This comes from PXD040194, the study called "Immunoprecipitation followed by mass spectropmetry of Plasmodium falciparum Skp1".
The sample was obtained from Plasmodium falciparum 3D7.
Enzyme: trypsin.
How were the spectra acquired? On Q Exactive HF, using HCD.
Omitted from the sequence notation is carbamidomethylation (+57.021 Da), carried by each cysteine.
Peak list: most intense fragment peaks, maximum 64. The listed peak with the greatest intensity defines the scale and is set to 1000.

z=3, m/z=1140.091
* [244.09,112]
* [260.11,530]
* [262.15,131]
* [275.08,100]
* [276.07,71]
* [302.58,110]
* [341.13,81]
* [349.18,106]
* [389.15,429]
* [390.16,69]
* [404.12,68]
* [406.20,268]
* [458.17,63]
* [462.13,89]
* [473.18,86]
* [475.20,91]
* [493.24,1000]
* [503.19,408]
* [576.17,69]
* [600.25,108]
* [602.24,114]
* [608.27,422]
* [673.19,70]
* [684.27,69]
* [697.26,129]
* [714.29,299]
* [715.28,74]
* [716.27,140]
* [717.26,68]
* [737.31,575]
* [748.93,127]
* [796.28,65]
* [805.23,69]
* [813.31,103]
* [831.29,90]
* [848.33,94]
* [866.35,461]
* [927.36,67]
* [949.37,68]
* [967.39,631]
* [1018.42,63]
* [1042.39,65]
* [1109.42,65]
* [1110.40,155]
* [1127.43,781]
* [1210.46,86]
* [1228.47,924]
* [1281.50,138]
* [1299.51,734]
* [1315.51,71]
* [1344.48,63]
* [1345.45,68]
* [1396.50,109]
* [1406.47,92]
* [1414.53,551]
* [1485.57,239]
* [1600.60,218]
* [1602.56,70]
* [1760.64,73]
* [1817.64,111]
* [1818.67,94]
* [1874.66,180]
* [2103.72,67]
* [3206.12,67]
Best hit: CVENPNPTCNENNGGCDADATCTEEDSGSSR selected as M+1, 80% or CVENPDPTCNENNGGCDADATCTEEDSGSSR, 10%
Precursor neutral mass: 3417.251 Da (M+1 peak)
Fragment matches for the first candidate: 244.09: internal-EN, 260.11: b2, 262.15: y2, 275.08: internal-CN, 276.07: internal-CD, 349.18: y3, 389.15: b3, 404.12: internal-CNE, 406.20: y4, 462.13: internal-CDAD, 473.18: internal-NPTC, 475.20: y9-H2O 2+, 493.24: y5, 503.19: b4, 600.25: b5, 608.27: y6, 697.26: b6-NH3, 714.29: b6, 737.31: y7, 848.33: y8-H2O, 866.35: y8, 949.37: y9-H2O, 967.39: y9, 1109.42: y10-H2O, 1110.40: y10-NH3, 1127.43: y10, 1210.46: y11-H2O, 1228.47: y11, 1281.50: y12-H2O, 1299.51: y12, 1315.51: b11, 1414.53: y13, 1485.57: y14, 1600.60: b14, 1760.64: y16, 1817.64: b16, 1874.66: y18